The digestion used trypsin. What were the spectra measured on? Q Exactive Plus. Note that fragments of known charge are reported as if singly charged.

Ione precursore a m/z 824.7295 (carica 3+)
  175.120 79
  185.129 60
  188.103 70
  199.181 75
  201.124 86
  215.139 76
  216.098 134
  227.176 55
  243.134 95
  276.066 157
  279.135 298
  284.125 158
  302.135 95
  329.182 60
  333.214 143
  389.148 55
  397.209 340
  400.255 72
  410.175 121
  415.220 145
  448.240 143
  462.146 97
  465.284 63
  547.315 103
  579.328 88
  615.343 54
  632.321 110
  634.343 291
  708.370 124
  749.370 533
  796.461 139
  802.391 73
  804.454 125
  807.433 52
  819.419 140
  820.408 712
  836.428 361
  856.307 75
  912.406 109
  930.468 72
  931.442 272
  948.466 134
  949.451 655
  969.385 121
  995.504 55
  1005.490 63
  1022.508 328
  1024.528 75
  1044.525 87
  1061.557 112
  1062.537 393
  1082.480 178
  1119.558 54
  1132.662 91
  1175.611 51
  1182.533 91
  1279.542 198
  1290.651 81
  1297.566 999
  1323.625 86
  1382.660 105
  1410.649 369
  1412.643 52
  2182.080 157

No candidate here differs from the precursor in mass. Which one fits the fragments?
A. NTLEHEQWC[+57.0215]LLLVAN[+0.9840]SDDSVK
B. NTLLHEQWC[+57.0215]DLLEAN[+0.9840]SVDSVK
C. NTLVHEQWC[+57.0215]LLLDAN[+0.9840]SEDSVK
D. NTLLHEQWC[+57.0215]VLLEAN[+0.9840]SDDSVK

B. Matched b and y fragment ions: 4 for A, 19 for B, 5 for C and 10 for D.

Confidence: high
Ion assignments: [(1297.566, "b10"), (820.408, "y8"), (949.451, "y9"), (749.370, "y7"), (1062.537, "y10"), (1410.649, "b11"), (836.428, "b7"), (1022.508, "b8"), (634.343, "y6"), (931.442, "y9-H2O"), (1279.542, "b10-H2O"), (284.125, "int. N[+0.9840]SV-H2O"), (276.066, "int. C[+57.0215]D"), (448.240, "y4"), (333.214, "y3"), (216.098, "b2"), (708.370, "b6"), (1382.660, "a11"), (547.315, "y5"), (462.146, "int. WC[+57.0215]D"), (302.135, "int. N[+0.9840]SV"), (243.134, "int. LE"), (1182.533, "b9"), (579.328, "b5"), (1044.525, "y10-H2O"), (1290.651, "y12"), (215.139, "int. TL"), (199.181, "int. LL-CO"), (802.391, "y8-H2O"), (188.103, "a2"), (465.284, "int. TLLH"), (1005.490, "b8-NH3"), (329.182, "b3"), (227.176, "int. LL"), (389.148, "int. C[+57.0215]DL"), (1175.611, "y11")]